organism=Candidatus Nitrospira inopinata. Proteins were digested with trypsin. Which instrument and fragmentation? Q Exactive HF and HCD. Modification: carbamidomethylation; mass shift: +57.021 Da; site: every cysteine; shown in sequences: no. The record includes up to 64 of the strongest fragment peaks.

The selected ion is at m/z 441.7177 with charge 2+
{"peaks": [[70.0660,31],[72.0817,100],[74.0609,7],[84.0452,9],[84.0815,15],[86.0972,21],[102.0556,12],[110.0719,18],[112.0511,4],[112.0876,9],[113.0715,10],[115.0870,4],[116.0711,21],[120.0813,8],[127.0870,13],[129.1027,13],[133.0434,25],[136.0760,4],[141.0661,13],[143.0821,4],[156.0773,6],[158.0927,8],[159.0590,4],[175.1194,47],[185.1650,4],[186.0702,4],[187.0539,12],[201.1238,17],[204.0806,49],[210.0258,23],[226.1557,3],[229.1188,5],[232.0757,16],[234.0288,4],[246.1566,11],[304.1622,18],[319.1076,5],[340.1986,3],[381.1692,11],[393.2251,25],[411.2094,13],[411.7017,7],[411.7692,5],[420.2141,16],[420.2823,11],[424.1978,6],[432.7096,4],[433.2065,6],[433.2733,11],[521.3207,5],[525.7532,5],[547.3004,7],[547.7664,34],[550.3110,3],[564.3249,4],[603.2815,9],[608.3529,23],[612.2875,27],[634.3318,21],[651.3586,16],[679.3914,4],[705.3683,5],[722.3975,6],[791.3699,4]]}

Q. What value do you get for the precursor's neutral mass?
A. 881.421 Da [(m/z − 1.00728) × 2].

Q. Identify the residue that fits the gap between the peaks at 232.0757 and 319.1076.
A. It works out to 87.0319, which fits serine (S) (residue mass 87.0320).

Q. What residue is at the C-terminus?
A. Arginine [R].

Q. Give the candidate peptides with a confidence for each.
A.
  CASK(carb)FAR (90%)

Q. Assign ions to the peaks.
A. 112.09 = immonium R-NH3 | 120.08 = immonium F | 133.04 = a1 | 158.09 = y1-NH3 | 175.12 = y1 | 204.08 = a2 | 232.08 = b2 | 246.16 = y2 | 319.11 = b3 | 393.23 = y3 | 432.71 = p-H2O(2+) | 433.21 = p-NH3(2+) | 547.30 = y4-NH3 | 564.32 = y4 | 634.33 = y5-NH3 | 651.36 = y5 | 705.37 = y6-NH3 | 722.40 = y6

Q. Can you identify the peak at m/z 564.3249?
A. m/z 564.3249 is labelled y4, which refers to the last 4 residues (KFAR), charge 1+.

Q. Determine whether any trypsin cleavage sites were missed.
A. Zero missed sites.